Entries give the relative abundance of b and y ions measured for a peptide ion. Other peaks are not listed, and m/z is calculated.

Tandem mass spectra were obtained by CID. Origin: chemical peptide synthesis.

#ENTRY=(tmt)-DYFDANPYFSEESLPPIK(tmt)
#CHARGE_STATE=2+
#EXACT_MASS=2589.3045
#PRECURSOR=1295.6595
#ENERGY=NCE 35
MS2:
MZ=683.465|INT=100 = y4
MZ=955.436|INT=37 = b6
MZ=770.356|INT=34 = b4
MZ=1907.854|INT=25 = b14
MZ=1635.883|INT=16 = y12
MZ=1362.620|INT=11 = b9
MZ=586.413|INT=10 = y3
MZ=841.393|INT=10 = b5
MZ=1228.699|INT=10 = y9
MZ=1794.770|INT=9 = b13
MZ=1820.963|INT=9 = y14
MZ=1215.552|INT=8 = b8
MZ=1707.738|INT=8 = b12
MZ=883.581|INT=7 = y6
MZ=796.549|INT=5 = y5
MZ=1012.624|INT=5 = y7
MZ=1375.767|INT=5 = y10
MZ=1578.695|INT=5 = b11
MZ=376.276|INT=4 = y1
MZ=655.329|INT=4 = b3
MZ=508.260|INT=3 = b2
MZ=1052.489|INT=3 = b7
MZ=1141.667|INT=3 = y8
MZ=1449.652|INT=3 = b10
MZ=1749.926|INT=3 = y13
MZ=489.360|INT=2 = y2
MZ=769.919|INT=2 = y11^2
MZ=1538.830|INT=2 = y11
MZ=1123.565|INT=1 = y17^2
MZ=1935.990|INT=1 = y15
$$$$

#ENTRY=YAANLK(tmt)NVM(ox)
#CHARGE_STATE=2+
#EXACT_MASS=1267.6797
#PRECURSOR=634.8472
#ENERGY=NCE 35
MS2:
MZ=552.324|INT=100 = b8^2
MZ=736.422|INT=33 = y4
MZ=890.530|INT=29 = b6
MZ=517.797|INT=24 = y7^2
MZ=1103.641|INT=16 = b8
MZ=482.278|INT=13 = y6^2
MZ=1004.573|INT=13 = b7
MZ=379.165|INT=11 = y3
MZ=849.507|INT=11 = y5
MZ=265.122|INT=9 = y2
MZ=533.272|INT=9 = b5
MZ=502.790|INT=7 = b7^2
MZ=963.549|INT=7 = y6
MZ=235.108|INT=4 = b2
MZ=420.188|INT=4 = b4
MZ=306.145|INT=2 = b3
MZ=1034.587|INT=2 = y7
$$$$

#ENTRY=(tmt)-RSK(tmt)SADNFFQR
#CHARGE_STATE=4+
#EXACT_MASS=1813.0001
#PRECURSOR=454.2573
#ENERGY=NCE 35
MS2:
MZ=368.557|INT=100 = b6^3
MZ=406.572|INT=17 = b7^3
MZ=711.357|INT=16 = y5
MZ=547.303|INT=14 = b10^3
MZ=447.909|INT=11 = y9^3
MZ=504.617|INT=11 = b9^3
MZ=552.332|INT=9 = b6^2
MZ=175.119|INT=6 = y1
MZ=303.178|INT=5 = y2
MZ=597.314|INT=4 = y4
MZ=609.354|INT=4 = b7^2
MZ=682.888|INT=4 = b8^2
MZ=330.215|INT=2 = b5^3
MZ=449.214|INT=2 = y7^2
MZ=473.303|INT=2 = b2
MZ=756.422|INT=2 = b9^2
MZ=306.536|INT=1 = b4^3
MZ=413.696|INT=1 = y6^2
MZ=494.819|INT=1 = b5^2
$$$$

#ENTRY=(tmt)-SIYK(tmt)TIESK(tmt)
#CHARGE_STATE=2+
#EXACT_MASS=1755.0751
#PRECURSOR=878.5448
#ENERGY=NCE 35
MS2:
MZ=1293.782|INT=100 = b7
MZ=463.308|INT=88 = y2
MZ=806.482|INT=78 = y5
MZ=950.608|INT=56 = b4
MZ=592.350|INT=48 = y3
MZ=720.447|INT=48 = y8^2
MZ=1164.739|INT=48 = b6
MZ=1326.803|INT=46 = y7
MZ=1163.740|INT=38 = y6
MZ=663.905|INT=37 = y7^2
MZ=647.395|INT=33 = b7^2
MZ=705.434|INT=32 = y4
MZ=1051.655|INT=31 = b5
MZ=376.276|INT=26 = y1
MZ=593.350|INT=26 = b3
MZ=430.286|INT=21 = b2
MZ=582.873|INT=20 = b6^2
MZ=1380.814|INT=19 = b8
MZ=317.202|INT=17 = b1
MZ=690.911|INT=14 = b8^2
MZ=1439.887|INT=14 = y8
MZ=526.331|INT=7 = b5^2
MZ=475.807|INT=5 = b4^2
MZ=403.745|INT=2 = y5^2
$$$$

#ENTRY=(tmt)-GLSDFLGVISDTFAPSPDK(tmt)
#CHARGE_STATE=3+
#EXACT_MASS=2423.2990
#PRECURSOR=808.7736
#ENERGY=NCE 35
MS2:
MZ=772.440|INT=100 = y5
MZ=843.477|INT=23 = y6
MZ=1018.577|INT=16 = b8
MZ=386.724|INT=11 = y5^2
MZ=1131.661|INT=11 = b9
MZ=588.355|INT=10 = y3
MZ=422.242|INT=7 = y6^2
MZ=376.276|INT=6 = y1
MZ=919.509|INT=5 = b7
MZ=862.487|INT=4 = b6
MZ=1652.873|INT=4 = b14
MZ=675.387|INT=3 = y4
MZ=990.546|INT=3 = y7
MZ=1581.836|INT=3 = b13
MZ=491.303|INT=2 = y2
MZ=546.300|INT=2 = y8^2
MZ=749.403|INT=2 = b5
MZ=753.406|INT=2 = y12^2
MZ=1091.593|INT=2 = y8
MZ=1333.720|INT=2 = b11
MZ=294.681|INT=1 = y3^2
MZ=495.777|INT=1 = y7^2
MZ=602.335|INT=1 = b4
MZ=647.330|INT=1 = y10^2
MZ=703.872|INT=1 = y11^2
MZ=1218.693|INT=1 = b10
$$$$

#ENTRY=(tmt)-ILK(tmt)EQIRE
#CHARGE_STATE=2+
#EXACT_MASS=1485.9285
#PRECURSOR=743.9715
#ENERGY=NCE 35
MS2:
MZ=670.445|INT=100 = b7^2
MZ=942.639|INT=26 = b4
MZ=545.304|INT=24 = y4
MZ=1144.689|INT=24 = y7
MZ=592.394|INT=19 = b6^2
MZ=343.254|INT=16 = b1
MZ=535.852|INT=14 = b5^2
MZ=572.848|INT=14 = y7^2
MZ=1031.605|INT=12 = y6
MZ=674.347|INT=10 = y5
MZ=813.596|INT=10 = b3
MZ=471.823|INT=9 = b4^2
MZ=1070.697|INT=9 = b5
MZ=456.338|INT=7 = b2
MZ=1183.781|INT=7 = b6
MZ=417.246|INT=5 = y3
MZ=304.162|INT=3 = y2
MZ=516.306|INT=3 = y6^2
$$$$

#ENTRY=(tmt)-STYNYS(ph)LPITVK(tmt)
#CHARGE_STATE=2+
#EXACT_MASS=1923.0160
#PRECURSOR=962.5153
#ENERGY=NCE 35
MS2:
MZ=786.529|INT=100 = y5
MZ=899.613|INT=80 = y6
MZ=376.276|INT=63 = y1
MZ=858.419|INT=38 = b5
MZ=576.392|INT=28 = y3
MZ=695.356|INT=22 = b4
MZ=475.344|INT=15 = y2
MZ=581.313|INT=8 = b3
MZ=1066.611|INT=8 = y7
MZ=1348.639|INT=7 = b9
MZ=418.250|INT=6 = b2
MZ=804.418|INT=6 = y11^2
MZ=1138.502|INT=5 = b7
MZ=1343.717|INT=5 = y9
MZ=1548.755|INT=5 = b11
MZ=689.476|INT=4 = y4
MZ=1229.674|INT=4 = y8
MZ=317.202|INT=3 = b1
MZ=450.310|INT=3 = y6^2
MZ=1506.781|INT=3 = y10
MZ=753.894|INT=2 = y10^2
MZ=1025.418|INT=2 = b6
MZ=1607.828|INT=2 = y11
MZ=672.362|INT=1 = y9^2
MZ=1235.555|INT=1 = b8
MZ=1449.686|INT=1 = b10
$$$$

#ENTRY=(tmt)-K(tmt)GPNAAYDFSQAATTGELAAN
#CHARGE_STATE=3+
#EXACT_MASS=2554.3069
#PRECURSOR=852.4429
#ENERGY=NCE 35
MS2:
MZ=890.475|INT=100 = b13^2
MZ=940.999|INT=68 = b14^2
MZ=819.438|INT=61 = b11^2
MZ=1084.555|INT=61 = b17^2
MZ=1141.097|INT=43 = b18^2
MZ=1176.615|INT=39 = b19^2
MZ=574.283|INT=36 = y6
MZ=991.523|INT=36 = b15^2
MZ=638.359|INT=18 = b8^2
MZ=644.450|INT=18 = b2
MZ=711.893|INT=18 = b9^2
MZ=755.409|INT=18 = b10^2
MZ=776.378|INT=18 = y8
MZ=580.845|INT=11 = b7^2
MZ=675.331|INT=11 = y7
MZ=855.545|INT=11 = b4
MZ=918.453|INT=11 = y10
MZ=1212.134|INT=11 = b20^2
MZ=499.313|INT=7 = b6^2
MZ=741.502|INT=7 = b3
MZ=587.428|INT=4 = b1
MZ=854.957|INT=4 = b12^2
MZ=1046.511|INT=4 = y11
MZ=1133.543|INT=4 = y12
$$$$

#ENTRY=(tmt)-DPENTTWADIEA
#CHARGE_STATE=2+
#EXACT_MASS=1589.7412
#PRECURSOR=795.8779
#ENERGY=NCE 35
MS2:
MZ=786.383|INT=100 = b5
MZ=1073.510|INT=58 = b7
MZ=1259.574|INT=48 = b9
MZ=887.431|INT=45 = b6
MZ=1144.547|INT=39 = b8
MZ=1372.658|INT=35 = b10
MZ=685.335|INT=32 = b4
MZ=704.325|INT=29 = y6
MZ=518.246|INT=23 = y5
MZ=345.197|INT=16 = b1
MZ=447.209|INT=10 = y4
MZ=571.292|INT=10 = b3
MZ=906.420|INT=10 = y8
MZ=1246.559|INT=10 = y11
MZ=805.373|INT=6 = y7
MZ=1020.463|INT=6 = y9
MZ=332.182|INT=3 = y3
MZ=442.250|INT=3 = b2
$$$$